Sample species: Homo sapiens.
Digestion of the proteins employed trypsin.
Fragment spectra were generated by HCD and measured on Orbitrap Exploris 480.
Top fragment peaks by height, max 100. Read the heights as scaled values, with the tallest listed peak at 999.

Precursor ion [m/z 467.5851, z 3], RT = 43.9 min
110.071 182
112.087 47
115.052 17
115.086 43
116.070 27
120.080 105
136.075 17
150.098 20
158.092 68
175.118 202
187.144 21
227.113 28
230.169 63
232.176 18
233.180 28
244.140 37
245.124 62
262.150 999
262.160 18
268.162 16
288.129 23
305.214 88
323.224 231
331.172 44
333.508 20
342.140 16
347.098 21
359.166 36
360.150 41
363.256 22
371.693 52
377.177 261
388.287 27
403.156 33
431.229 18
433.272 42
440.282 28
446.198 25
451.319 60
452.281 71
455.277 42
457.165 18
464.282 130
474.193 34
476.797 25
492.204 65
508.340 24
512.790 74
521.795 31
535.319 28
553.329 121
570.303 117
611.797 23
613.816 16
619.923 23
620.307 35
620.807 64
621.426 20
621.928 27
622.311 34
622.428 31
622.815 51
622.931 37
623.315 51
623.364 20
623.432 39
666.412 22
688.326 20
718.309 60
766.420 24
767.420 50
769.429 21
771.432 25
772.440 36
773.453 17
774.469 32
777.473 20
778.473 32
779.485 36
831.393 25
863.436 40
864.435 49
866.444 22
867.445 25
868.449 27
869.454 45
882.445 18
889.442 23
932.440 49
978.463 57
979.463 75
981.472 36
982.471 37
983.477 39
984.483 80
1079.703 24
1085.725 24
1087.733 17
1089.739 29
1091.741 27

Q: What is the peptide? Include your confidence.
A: [TMTpro]-FTISRDDSR (almost certain)

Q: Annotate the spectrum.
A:
imm R-17	112.087
imm F	120.080
y_1-17	158.092
y_1	175.118
y_2-18	244.140
y_2-17	245.124
y_2	262.150
whole tag	305.214
y_3-18	359.166
y_3-17	360.150
y_3	377.177
b_1	452.281
b_5(2+)	455.277
y_4-18	474.193
y_4	492.204
b_6(2+)	512.790
b_2-18	535.319
b_2	553.329
b_7(2+)	570.303
b_8(2+)	613.816
b_3	666.412
y_6-17	718.309
y_7-17	831.393
y_8-17	932.440